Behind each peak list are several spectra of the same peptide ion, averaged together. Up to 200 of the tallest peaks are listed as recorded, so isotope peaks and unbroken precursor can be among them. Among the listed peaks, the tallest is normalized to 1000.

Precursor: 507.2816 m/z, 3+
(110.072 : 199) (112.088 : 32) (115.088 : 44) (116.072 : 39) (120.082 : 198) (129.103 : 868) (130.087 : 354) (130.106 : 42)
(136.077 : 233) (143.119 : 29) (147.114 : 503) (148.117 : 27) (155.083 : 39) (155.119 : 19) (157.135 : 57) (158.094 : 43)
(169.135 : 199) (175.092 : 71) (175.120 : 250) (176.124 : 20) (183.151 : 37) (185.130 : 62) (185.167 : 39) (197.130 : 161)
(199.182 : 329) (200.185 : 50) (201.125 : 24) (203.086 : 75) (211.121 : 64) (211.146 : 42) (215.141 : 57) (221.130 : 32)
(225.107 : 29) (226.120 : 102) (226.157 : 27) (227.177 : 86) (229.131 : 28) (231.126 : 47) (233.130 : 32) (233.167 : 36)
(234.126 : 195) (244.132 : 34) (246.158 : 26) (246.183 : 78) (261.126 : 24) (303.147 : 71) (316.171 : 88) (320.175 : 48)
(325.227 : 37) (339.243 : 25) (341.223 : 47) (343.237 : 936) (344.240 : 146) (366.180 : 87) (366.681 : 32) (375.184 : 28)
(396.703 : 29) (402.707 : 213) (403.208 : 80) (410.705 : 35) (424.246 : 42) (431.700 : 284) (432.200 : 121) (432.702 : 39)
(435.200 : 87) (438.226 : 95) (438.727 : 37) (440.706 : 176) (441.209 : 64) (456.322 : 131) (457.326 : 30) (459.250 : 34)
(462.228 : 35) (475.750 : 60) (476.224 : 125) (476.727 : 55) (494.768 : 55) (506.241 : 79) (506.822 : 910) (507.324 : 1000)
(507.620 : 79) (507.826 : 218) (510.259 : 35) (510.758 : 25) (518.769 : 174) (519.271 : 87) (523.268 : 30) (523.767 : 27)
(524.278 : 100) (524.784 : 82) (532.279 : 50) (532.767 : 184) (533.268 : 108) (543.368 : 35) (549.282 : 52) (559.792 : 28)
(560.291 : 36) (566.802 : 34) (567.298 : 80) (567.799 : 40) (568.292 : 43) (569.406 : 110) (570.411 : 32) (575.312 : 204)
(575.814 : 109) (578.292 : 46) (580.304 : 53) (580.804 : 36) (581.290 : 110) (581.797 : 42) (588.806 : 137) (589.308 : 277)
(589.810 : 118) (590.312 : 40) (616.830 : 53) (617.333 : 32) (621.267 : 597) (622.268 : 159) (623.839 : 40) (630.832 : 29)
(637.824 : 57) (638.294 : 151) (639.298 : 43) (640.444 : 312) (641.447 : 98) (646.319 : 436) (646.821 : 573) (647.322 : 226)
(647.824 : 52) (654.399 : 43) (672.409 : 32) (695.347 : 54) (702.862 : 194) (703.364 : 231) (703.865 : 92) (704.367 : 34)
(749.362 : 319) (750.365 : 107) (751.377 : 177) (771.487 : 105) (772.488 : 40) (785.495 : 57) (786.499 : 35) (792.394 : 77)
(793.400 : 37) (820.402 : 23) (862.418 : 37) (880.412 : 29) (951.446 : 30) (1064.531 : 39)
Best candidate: YRDADKMALIPVK [99%]
PTMs: none
Chemical formula: C68H114N18O19S
Calculated monoisotopic mass: 1518.8228 Da
Share of listed intensity explained: 49%
Peak annotations: 112.088: Imm-R-NH3, 129.103: y1-H2O, 130.087: y1-NH3, 130.106: y1-H2O isotope, 136.077: Imm-Y, 147.114: y1, 148.117: y1 isotope, 157.135: internal AL-CO, 169.135: internal PV-CO, 175.092: internal MA-CO, 183.151: internal IP-CO, 185.130: internal AL, 197.130: internal PV, 199.182: internal LI-CO, 200.185: internal LI-CO isotope, 203.086: internal MA, 211.146: internal IP, 227.177: internal LI, 244.132: internal DK, 246.183: y2, 303.147: b2-NH3, 316.171: internal MAL, 320.175: b2, 325.227: y3-H2O, 343.237: y3, 344.240: y3 isotope, 366.180: b6-H2O^2, 366.681: b6-H2O^2 isotope, 375.184: b6^2, 431.700: b7-H2O^2, 432.200: b7-H2O^2 isotope, 432.702: b7-H2O^2 2nd isotope, 435.200: b3, 440.706: b7^2, 441.209: b7^2 isotope, 456.322: y4, 457.326: y4 isotope, 476.224: b8^2, 476.727: b8^2 isotope, 532.767: b9^2, 533.268: b9^2 isotope, 569.406: y5, 570.411: y5 isotope, 580.304: b10-H2O^2, 580.804: b10-H2O^2 isotope, 589.308: b10^2, 589.810: b10^2 isotope, 590.312: b10^2 2nd isotope, 621.267: b5, 622.268: b5 isotope, 640.444: y6, 641.447: y6 isotope, 749.362: b6, 750.365: b6 isotope, 771.487: y7, 772.488: y7 isotope, 880.412: b7, 951.446: b8, 1064.531: b9

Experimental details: The analysed material came from Escherichia coli. MS/MS fragmentation: HCD.